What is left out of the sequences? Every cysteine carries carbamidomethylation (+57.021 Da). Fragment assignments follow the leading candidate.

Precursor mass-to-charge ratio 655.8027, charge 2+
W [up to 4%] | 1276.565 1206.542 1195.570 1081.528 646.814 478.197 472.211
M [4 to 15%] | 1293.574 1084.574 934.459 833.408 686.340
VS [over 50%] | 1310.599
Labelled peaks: 472.21: y3+, 686.34: y4+, 833.41: y5+, 934.46: y6+, 1081.53: y7+, 1195.57: y8+, 478.20: b4+, 1310.60: prec+
Sequences that fit:
* DNFTFK(hib)CHR | 40%

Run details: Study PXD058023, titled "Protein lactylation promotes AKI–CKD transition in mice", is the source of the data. The origin of the sample is Mus musculus. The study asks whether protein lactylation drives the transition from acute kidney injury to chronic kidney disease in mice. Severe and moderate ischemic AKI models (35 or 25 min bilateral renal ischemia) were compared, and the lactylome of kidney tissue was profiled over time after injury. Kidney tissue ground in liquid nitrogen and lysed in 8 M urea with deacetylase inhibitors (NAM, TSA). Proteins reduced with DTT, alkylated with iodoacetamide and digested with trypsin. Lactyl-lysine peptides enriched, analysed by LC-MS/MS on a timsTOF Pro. Conditions of this sample: material: kidney. Digestion protease: trypsin. Mass spectrometer: timsTOF Pro. Peaks come from MaxQuant's processed lists, in which most multiply charged fragments are given as 1+.